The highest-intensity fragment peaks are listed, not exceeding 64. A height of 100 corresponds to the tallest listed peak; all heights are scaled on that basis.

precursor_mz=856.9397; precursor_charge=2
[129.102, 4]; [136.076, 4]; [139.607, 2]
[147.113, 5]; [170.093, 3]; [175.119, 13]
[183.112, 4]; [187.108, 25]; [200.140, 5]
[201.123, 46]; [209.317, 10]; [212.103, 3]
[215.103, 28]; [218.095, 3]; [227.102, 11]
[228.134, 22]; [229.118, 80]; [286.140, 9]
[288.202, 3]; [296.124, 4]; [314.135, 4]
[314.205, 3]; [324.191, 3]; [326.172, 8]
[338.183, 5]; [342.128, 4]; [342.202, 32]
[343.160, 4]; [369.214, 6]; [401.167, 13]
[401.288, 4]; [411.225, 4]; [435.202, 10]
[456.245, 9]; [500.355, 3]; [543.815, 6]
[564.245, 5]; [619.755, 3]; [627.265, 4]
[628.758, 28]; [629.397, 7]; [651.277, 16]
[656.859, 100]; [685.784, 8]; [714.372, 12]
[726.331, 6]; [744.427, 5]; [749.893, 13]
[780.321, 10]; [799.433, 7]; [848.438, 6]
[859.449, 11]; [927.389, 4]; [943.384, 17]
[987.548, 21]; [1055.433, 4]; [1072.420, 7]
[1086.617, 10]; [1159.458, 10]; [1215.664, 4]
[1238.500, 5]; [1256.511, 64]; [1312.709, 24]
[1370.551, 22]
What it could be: {"DVADPEVKDDEVLIR": "99%"}
Mods: none; Error: +1.2 ppm; Explained intensity: 45%; Bond coverage: 14 of 14; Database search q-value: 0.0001; Neutral mass: 1711.865 Da; Residues whose order the peaks leave open: none
Identified fragments:
[129.102, 4] unknown; [136.076, 4] unknown; [139.607, 2] unknown
[147.113, 5] unknown; [170.093, 3] unknown; [175.119, 13] y1
[183.112, 4] unknown; [187.108, 25] a2; [200.140, 5] unknown
[201.123, 46] unknown; [209.317, 10] unknown; [212.103, 3] unknown
[215.103, 28] b2; [218.095, 3] unknown; [227.102, 11] unknown
[228.134, 22] unknown; [229.118, 80] unknown; [286.140, 9] b3
[288.202, 3] y2; [296.124, 4] unknown; [314.135, 4] unknown
[314.205, 3] unknown; [324.191, 3] int(EVL-H2O); [326.172, 8] int(PEV)
[338.183, 5] unknown; [342.128, 4] int(DPE); [342.202, 32] int(EVL)
[343.160, 4] unknown; [369.214, 6] unknown; [401.167, 13] b4
[401.288, 4] y3; [411.225, 4] unknown; [435.202, 10] unknown
[456.245, 9] unknown; [500.355, 3] y4; [543.815, 6] y9++
[564.245, 5] unknown; [619.755, 3] unknown; [627.265, 4] b6
[628.758, 28] unknown; [629.397, 7] y5; [651.277, 16] unknown
[656.859, 100] y11++; [685.784, 8] unknown; [714.372, 12] y12++
[726.331, 6] b7; [744.427, 5] y6; [749.893, 13] y13++
[780.321, 10] unknown; [799.433, 7] y14++; [848.438, 6] unknown
[859.449, 11] y7; [927.389, 4] unknown; [943.384, 17] unknown
[987.548, 21] y8; [1055.433, 4] unknown; [1072.420, 7] unknown
[1086.617, 10] y9; [1159.458, 10] unknown; [1215.664, 4] y10
[1238.500, 5] unknown; [1256.511, 64] unknown; [1312.709, 24] y11
[1370.551, 22] unknown

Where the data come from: Taxon: Arabidopsis thaliana. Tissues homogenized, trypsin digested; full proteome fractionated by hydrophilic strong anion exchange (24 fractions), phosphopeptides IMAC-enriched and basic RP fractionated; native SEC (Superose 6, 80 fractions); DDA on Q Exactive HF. Sample details: strain: Columbia-0; genotype: wild type. Digestion of the proteins employed trypsin. How were the spectra acquired? On Q Exactive HF, using HCD.